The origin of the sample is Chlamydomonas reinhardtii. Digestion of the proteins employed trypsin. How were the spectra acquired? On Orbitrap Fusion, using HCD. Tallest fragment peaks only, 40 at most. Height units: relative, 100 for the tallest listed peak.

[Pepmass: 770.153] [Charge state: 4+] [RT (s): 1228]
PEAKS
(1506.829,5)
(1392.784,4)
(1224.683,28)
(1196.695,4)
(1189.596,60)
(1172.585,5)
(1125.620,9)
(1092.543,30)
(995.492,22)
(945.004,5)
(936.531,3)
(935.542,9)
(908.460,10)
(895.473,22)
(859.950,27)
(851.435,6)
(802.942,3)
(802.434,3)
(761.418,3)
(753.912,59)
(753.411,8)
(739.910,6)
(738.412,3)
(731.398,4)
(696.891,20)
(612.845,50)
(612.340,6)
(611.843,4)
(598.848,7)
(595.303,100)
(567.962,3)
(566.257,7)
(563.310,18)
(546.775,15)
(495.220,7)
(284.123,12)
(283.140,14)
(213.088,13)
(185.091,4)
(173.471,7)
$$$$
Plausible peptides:
1. [TMT6plex]-K[TMT6plex]YSC[Carbamidomethyl]QVPANPDAVPPSGGSTQVFGR (high, 99%)
Elemental formula: C129[13C]8H215N35[15N]2O41S
Monoisotopic mass: 3076.5806 Da
Intensity explained: 89%
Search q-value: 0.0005
Protein match: Kazal-like domain-containing protein (CHLRE_14g632450v5, A0A2K3CYT0)
Position in protein: 1000-1024
Observed mass: 3076.583 Da
Order not shown by the fragments: K1-Q5, P7-A8, G18-R25
Marked peaks:
595.303	y12(2+)
1189.596	y12
753.912	b9(2+)
612.845	b6(2+)
1092.543	y11
1224.683	b6
859.950	b11(2+)
895.473	b12(2+)
995.492	y10
696.891	b8(2+)
563.310	b5(2+)
546.775	y11(2+)
283.140	internal PAN
213.088	internal PD
284.123	internal PDA
908.460	y9
1125.620	b5
495.220	internal PANPD
566.257	internal PANPDA
851.435	y8
1506.829	b9
945.004	b13(2+)
1392.784	b8
1196.695	a6
185.091	internal PS
802.942	b10(2+) 13C
802.434	b10(2+)